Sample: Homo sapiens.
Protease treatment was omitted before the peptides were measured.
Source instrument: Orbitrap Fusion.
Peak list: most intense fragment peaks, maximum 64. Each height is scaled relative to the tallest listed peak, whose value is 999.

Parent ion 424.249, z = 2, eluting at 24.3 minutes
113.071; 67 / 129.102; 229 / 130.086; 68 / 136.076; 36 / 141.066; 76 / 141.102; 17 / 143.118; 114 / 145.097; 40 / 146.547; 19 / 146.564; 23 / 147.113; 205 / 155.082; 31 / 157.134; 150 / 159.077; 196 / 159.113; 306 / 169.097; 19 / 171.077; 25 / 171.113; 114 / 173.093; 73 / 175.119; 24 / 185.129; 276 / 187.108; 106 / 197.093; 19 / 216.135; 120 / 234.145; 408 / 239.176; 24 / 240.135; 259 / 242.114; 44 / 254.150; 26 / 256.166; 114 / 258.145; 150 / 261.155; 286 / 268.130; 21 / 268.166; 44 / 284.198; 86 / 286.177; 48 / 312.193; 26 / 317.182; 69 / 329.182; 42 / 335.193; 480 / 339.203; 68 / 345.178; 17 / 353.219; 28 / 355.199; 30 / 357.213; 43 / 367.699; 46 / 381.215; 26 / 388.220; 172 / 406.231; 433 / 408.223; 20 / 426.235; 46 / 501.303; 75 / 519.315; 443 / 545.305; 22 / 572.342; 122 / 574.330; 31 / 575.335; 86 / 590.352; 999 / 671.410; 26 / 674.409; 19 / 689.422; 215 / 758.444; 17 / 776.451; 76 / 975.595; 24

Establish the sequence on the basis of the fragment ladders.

The neutral mass is 846.483 Da for the 2+ precursor at m/z 424.249.

In the y series, reading runs from the C-terminus and begins at water plus a proton (19.018):
y1 147.113: +128.095 = K
y2 234.145: +87.032 = S
y3 335.193: +101.048 = T
y4 406.231: +71.038 = A
y5 519.315: +113.084 = L/I
y6 590.352: +71.037 = A
y7 689.422: +99.070 = V
y8 776.451: +87.029 = S
What is left from the last y ion to MH+: 71.04 = A

b series, N-terminal residue first, counted from a proton (1.007):
b2 159.077: +158.070 = tentatively A + S, or G + T, order unknown
b3 258.145: +99.068 = V
b4 329.182: +71.037 = A

Result: ASVALATSK, 846.481 Da (calculated). Note that the steps do not separate L from I.

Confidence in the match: 0.99
Marked peaks: 147.113 -> y(1) | 234.145 -> y(2) | 335.193 -> y(3) | 406.231 -> y(4) | 519.315 -> y(5) | 590.352 -> y(6) | 689.422 -> y(7) | 776.451 -> y(8) | 159.077 -> b(2) | 258.145 -> b(3) | 329.182 -> b(4) | 129.102 -> y(1)-H2O | 130.086 -> y(1)-NH3 | 216.135 -> y(2)-H2O | 317.182 -> y(3)-H2O | 388.220 -> y(4)-H2O | 501.303 -> y(5)-H2O | 572.342 -> y(6)-H2O | 671.410 -> y(7)-H2O | 758.444 -> y(8)-H2O | 141.066 -> b(2)-H2O | 240.135 -> b(3)-H2O | 143.118 -> int. VA-CO | 145.097 -> int. AT-CO | 155.082 -> int. AT-H2O | 157.134 -> int. AL-CO | 159.113 -> int. SV-CO | 169.097 -> int. SV-H2O | 171.113 -> int. VA | 173.093 -> int. AT | 185.129 -> int. AL | 187.108 -> int. SV | 256.166 -> int. ALA | 268.166 -> int. LAT-H2O | 284.198 -> int. VAL | 286.177 -> int. LAT | 357.213 -> int. ALAT